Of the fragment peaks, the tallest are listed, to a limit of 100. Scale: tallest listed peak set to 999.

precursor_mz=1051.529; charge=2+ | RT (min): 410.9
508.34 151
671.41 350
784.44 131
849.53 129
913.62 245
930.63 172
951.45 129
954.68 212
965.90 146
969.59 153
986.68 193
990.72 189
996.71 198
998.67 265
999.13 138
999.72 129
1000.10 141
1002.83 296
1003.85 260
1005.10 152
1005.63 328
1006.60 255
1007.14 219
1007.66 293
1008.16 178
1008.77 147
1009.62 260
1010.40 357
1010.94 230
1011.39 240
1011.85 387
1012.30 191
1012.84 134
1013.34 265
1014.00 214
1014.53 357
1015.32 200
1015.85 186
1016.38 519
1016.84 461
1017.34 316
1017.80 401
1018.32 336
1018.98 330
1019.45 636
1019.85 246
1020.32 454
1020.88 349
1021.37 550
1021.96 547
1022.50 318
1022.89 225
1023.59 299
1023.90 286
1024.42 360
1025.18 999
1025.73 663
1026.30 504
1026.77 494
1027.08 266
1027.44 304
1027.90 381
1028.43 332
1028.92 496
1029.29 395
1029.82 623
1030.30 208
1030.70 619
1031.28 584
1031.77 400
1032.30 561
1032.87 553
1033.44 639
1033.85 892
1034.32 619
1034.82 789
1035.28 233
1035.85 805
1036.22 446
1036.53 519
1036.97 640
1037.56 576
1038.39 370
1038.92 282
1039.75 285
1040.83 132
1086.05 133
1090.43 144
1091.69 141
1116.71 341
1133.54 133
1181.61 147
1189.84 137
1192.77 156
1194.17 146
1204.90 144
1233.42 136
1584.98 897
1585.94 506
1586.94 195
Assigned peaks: 508.34 y3; 671.41 y4; 784.44 y5; 969.59 y7; 1116.71 y8; 1584.98 y12; 849.53 y13(2+); 913.62 y14(2+); 1133.54 b9; 951.45 y7-H2O; 1585.94 y12 13C
Top hit: IYQLPDQQFANLYWFR, probability 90%
Modified residues: none
Monoisotopic mass: 2101.0421 Da
Cleavages seen: 8 of 15
Observed mass: 2101.043 Da
Order not fixed by the main ion series: I1-Y2, P5-Q8, A10-N11, W14-R16

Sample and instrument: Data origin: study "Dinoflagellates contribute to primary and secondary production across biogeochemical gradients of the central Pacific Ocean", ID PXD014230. Conditions of this sample: organism: marine plankton community; material: particulate biomass on filter; setting: 200 m depth; station: 5. The proteins were cleaved with trypsin. The experiment used Orbitrap Fusion as its mass spectrometer. The fragment scans are low resolution (about ±0.5 m/z).